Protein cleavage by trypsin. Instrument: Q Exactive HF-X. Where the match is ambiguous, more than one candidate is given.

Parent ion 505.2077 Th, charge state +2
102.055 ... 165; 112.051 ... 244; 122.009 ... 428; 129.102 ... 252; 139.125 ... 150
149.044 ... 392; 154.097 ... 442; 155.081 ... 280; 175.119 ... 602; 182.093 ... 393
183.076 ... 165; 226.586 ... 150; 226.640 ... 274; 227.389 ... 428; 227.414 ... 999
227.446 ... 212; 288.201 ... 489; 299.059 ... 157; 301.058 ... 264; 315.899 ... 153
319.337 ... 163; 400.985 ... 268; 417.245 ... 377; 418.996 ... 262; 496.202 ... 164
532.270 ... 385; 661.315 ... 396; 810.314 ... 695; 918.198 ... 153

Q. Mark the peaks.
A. 102.055 [imm E] | 175.119 [y1] | 182.093 [b2-H2O] | 183.076 [b2-NH3] | 288.201 [y2] | 417.245 [y3] | 496.202 [prec-H2O++] | 532.270 [y4] | 661.315 [y5] | 810.314 [y6]

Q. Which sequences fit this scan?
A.
* QAC(mmts)EDELR (confidence 0.99)

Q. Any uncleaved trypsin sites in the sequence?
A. No, none.

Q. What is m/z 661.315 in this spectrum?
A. mz=661.315; ion=y5; description=the last 5 residues (EDELR), charge 1+

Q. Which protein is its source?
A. E3 ubiquitin-protein ligase BRE1B (RNF40, O75150), residues 67 to 74.